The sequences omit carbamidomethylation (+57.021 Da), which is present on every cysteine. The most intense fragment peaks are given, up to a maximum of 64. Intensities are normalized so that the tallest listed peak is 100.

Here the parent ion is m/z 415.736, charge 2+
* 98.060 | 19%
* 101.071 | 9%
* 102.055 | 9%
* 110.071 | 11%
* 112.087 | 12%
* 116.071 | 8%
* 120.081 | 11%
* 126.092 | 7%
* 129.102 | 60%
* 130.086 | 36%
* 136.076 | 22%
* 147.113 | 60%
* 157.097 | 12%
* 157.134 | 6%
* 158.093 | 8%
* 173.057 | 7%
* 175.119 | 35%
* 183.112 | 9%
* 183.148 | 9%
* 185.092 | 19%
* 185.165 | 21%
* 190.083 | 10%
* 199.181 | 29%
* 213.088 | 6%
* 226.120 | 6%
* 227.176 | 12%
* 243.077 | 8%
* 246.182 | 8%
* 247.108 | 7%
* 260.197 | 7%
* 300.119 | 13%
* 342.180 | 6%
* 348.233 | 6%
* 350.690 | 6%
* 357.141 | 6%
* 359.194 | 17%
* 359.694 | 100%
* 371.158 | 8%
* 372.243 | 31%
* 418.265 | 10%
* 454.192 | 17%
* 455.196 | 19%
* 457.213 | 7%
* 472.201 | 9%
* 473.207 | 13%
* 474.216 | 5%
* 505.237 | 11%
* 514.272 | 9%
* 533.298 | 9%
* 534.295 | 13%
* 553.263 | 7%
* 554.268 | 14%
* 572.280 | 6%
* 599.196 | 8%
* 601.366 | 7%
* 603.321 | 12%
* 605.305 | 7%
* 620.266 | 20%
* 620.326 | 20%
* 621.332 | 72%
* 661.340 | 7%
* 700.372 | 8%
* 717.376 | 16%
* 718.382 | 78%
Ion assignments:
147.113  y1 +K
246.182  y2 +V
418.265  y4 +AT
533.298  y5 +D
620.326  y6 +S
717.376  y7 +P
359.194  y7 2+
129.102  y1-H2O
130.086  y1-NH3
183.148  a2
Rank 1: IPSDATVK
Est. probability: 99%
Modifications: none | Formula: C36H63N9O13 | Calculated mass: 829.4545 Da | Explained intensity: 23% | Cleavages seen: 6 of 7 | Stretches of unproven order: A5-T6

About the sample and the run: Origin (species): Bombyx mori. Experimental condition: material: whole animal; time: egg, freshly laid (white); stage: egg. The enzyme used for digestion was trypsin. For these measurements the instrument was Orbitrap Exploris 480 and fragmentation was done by HCD.